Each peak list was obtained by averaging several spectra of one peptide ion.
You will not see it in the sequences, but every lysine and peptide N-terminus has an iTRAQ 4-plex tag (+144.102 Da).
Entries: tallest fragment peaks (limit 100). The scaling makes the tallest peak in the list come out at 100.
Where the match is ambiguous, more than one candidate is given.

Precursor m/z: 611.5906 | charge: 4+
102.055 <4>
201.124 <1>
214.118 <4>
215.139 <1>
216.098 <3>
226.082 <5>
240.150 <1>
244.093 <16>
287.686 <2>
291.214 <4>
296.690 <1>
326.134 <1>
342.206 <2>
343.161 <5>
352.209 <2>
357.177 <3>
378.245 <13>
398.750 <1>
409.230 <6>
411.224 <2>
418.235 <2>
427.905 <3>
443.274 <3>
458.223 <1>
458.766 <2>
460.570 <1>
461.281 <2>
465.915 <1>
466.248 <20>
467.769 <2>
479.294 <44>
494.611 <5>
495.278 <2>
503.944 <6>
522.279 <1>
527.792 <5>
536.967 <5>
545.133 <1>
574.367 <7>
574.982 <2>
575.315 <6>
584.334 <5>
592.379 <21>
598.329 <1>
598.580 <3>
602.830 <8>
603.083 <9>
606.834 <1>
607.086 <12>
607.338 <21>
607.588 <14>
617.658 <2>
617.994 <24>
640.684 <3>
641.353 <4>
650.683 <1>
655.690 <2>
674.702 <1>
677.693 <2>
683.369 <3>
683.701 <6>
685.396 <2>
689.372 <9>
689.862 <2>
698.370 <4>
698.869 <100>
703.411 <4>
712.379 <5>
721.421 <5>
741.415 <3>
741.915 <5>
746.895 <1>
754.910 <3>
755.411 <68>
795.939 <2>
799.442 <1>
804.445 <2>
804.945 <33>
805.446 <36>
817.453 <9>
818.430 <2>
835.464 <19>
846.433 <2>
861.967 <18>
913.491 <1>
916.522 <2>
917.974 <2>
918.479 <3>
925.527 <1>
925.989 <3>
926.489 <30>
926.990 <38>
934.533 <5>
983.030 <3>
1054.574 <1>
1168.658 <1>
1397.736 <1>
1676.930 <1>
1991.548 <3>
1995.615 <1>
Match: KHELEEINDIVNELTSK
Posterior probability: 0.99
Monoisotopic mass: 2442.3331 Da; Stretches of unproven order: K1-E3
Fragment matches: 102.055 [imm E], 214.118 [internal VN], 215.139 [internal LT], 216.098 [internal NE-CO], 226.082 [internal NE-H2O], 240.150 [y3²⁺], 244.093 [internal NE], 287.686 [y4-H2O²⁺], 291.214 [y1], 296.690 [y4²⁺], 342.206 [b3²⁺], 343.161 [internal IND], 357.177 [internal EIN], 378.245 [y2], 398.750 [b4²⁺], 409.230 [y6-H2O²⁺], 418.235 [y6²⁺], 427.905 [b8³⁺], 458.223 [internal NELT], 458.766 [y7-H2O²⁺], 461.281 [y3-H2O], 466.248 [b9³⁺], 467.769 [y7²⁺], 479.294 [y3], 503.944 [b10³⁺], 527.792 [b6²⁺], 536.967 [b11³⁺], 574.367 [y4-H2O], 574.982 [b12³⁺], 584.334 [b7²⁺], 592.379 [y4], 607.086 [precursor-H2O⁴⁺], 607.338 [precursor-NH3⁴⁺], 607.588 [precursor-NH3⁴⁺ M+1], 617.994 [b13³⁺], 641.353 [b8²⁺], 655.690 [b14³⁺], 689.372 [b15³⁺], 689.862 [b9-H2O²⁺], 698.869 [b9²⁺], 703.411 [y5-H2O], 721.421 [y5], 746.895 [b10-NH3²⁺], 755.411 [b10²⁺], 795.939 [b11-H2O²⁺], 804.945 [b11²⁺], 805.446 [b11²⁺ M+1], 817.453 [y6-H2O], 818.430 [y6-NH3], 835.464 [y6], 861.967 [b12²⁺], 916.522 [y7-H2O], 917.974 [b13-NH3²⁺], 918.479 [b13-NH3²⁺ M+1], 925.527 [b5], 926.489 [b13²⁺], 926.990 [b13²⁺ M+1], 934.533 [y7], 983.030 [b14²⁺], 1054.574 [b6]

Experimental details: Organism: Plasmodium falciparum. Tandem mass spectra were obtained by HCD.